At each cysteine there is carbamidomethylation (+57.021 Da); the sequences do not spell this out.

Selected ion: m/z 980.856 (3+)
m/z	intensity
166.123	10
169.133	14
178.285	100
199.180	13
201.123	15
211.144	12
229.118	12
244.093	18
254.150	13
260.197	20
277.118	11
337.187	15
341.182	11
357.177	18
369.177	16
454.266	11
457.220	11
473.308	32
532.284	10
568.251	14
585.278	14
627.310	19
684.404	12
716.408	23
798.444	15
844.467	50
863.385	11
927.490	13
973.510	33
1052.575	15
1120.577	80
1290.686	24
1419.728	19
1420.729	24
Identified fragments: 1120.577 = y10; 844.467 = y8; 973.510 = y9; 473.308 = y4; 1420.729 = y13 M+1; 1290.686 = y12; 716.408 = y6; 260.197 = y2; 1419.728 = y13; 357.177 = internal-INE; 244.093 = internal-NE; 369.177 = internal-DGPV; 1052.575 = b11; 201.123 = a2; 254.150 = internal-GPV; 229.118 = b2; 277.118 = internal-FE; 457.220 = internal-GWNV
Top hit: LDGPVTGNGKIINELEGIFEGAGWNVIK (confidence 0.90)
Modifications: none
Elemental formula: C133H210N34O41
Protein: Pyruvate dehydrogenase E1 component (aceE, P0AFG9)
Protein's organism: Escherichia coli
Neutral mass: 2939.546 Da

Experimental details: Sample from Escherichia coli. Sample details: run type: fraction series; strain: K12; material: affinity pull-down eluate from cell lysate; genotype: SPA-tagged yacL; treatment: anti-FLAG pull-down, bait YacL; extract: sulfo-SDA crosslinked tryptic peptides, peptide size exclusion fraction; fraction: SEC fraction 07. Enzyme: trypsin. Source instrument: Orbitrap Fusion Lumos.